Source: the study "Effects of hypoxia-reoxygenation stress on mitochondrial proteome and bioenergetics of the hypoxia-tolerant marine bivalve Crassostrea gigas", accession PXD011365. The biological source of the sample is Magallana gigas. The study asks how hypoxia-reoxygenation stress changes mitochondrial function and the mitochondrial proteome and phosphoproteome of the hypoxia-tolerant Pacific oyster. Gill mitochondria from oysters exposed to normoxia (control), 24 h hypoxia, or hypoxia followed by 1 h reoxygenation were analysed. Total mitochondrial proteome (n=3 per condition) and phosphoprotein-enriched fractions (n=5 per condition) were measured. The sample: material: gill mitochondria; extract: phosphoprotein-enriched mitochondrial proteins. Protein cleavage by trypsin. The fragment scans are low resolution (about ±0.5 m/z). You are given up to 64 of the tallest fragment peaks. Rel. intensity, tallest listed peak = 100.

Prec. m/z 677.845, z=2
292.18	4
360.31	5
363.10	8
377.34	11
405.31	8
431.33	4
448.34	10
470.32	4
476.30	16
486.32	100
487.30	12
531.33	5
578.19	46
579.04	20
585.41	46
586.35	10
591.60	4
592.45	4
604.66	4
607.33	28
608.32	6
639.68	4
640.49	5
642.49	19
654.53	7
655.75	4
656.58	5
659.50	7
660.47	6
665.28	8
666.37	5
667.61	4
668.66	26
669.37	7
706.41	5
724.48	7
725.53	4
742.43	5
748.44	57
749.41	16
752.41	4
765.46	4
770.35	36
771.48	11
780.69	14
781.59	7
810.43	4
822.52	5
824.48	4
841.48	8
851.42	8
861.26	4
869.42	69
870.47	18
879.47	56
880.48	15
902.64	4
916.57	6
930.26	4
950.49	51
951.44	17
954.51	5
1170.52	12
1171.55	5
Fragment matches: 377.34 = a4 | 405.31 = b4 | 448.34 = a5 | 476.30 = b5 | 486.32 = y4 | 487.30 = y4 iso1 | 585.41 = y5 | 586.35 = y5 iso1 | 607.33 = b6 | 608.32 = b6 iso1 | 642.49 = y11^2 | 668.66 = precursor-H2O^2 | 742.43 = a7 | 748.44 = y6 | 749.41 = y6 iso1 | 752.41 = b7-H2O | 770.35 = b7 | 771.48 = b7 iso1 | 841.48 = a8 | 851.42 = b8-H2O | 869.42 = b8 | 870.47 = b8 iso1 | 879.47 = y7 | 880.48 = y7 iso1 | 950.49 = y8 | 951.44 = y8 iso1 | 1170.52 = y10 | 1171.55 = y10 iso1
Likeliest peptide: ALGYAMYVPVDR
Match confidence: 99%
PTMs: none | Molecular formula: C62H95N15O17S | Share of listed intensity explained: 73% | Bond coverage: 7 of 11 | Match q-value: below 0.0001 | Measured neutral mass: 1353.675 Da